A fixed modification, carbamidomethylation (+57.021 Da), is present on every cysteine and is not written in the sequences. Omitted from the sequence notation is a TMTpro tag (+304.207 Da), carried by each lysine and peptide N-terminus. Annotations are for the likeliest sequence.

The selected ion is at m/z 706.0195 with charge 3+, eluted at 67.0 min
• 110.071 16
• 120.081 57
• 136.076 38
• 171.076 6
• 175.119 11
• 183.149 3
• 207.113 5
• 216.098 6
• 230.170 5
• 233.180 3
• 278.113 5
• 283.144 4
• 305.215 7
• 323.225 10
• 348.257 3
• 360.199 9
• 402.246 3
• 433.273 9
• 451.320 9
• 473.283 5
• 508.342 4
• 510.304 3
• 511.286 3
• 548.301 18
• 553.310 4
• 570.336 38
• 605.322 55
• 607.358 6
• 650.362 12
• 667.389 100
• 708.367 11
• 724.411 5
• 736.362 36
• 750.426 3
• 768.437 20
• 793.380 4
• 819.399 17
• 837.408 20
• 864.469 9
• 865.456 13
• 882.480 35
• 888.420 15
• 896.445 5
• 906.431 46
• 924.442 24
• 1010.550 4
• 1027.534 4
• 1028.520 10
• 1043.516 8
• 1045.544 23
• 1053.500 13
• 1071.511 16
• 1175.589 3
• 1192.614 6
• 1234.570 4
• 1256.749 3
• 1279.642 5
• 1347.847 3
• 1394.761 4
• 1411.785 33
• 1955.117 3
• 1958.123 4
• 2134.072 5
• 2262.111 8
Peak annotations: F immonium = 120.081 | Y immonium = 136.076 | y1+ = 175.119 | internal NT = 216.098 | internal YN = 278.113 | tag ion = 305.215 | y3+ = 360.199 | b1+ = 433.273 | y4+ = 473.283 | b2+ = 548.301 | y5-NH3+ = 553.310 | y5+ = 570.336 | b3+ = 605.322 | y6-NH3+ = 650.362 | y6+ = 667.389 | a4+ = 708.367 | b4+ = 736.362 | y7-H2O+ = 750.426 | y7+ = 768.437 | b5-H2O+ = 819.399 | b5+ = 837.408 | y8-H2O+ = 864.469 | y8-NH3+ = 865.456 | y8+ = 882.480 | a6+ = 896.445 | b6-H2O+ = 906.431 | b6+ = 924.442 | y9-H2O+ = 1027.534 | y9-NH3+ = 1028.520 | a7+ = 1043.516 | y9+ = 1045.544 | b7-H2O+ = 1053.500 | b7+ = 1071.511 | y10-NH3+ = 1175.589 | y10+ = 1192.614 | b8+ = 1234.570 | y11+ = 1279.642
Best candidate: QDGMTSFYNTPPLGQR (prob. 99%)
Monoisotopic mass: 2115.0380 Da; Cleavages seen: 14 of 15; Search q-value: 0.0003; From protein: Phosphorylase b kinase regulatory subunit (Phkb, A0A8I5Y5Q0); Protein positions: 1048-1063; Species: Rattus norvegicus

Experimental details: The specimen is from Rattus norvegicus. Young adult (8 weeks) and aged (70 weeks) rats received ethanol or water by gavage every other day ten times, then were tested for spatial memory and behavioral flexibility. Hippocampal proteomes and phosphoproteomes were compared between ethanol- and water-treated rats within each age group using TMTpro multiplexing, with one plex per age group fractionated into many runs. Conditions of this sample: material: hippocampus; time: aged (70 weeks old at start); tmt mix: ethanol gavage and water gavage rats; fraction: 2. Protease used: trypsin. Recorded on Q Exactive HF.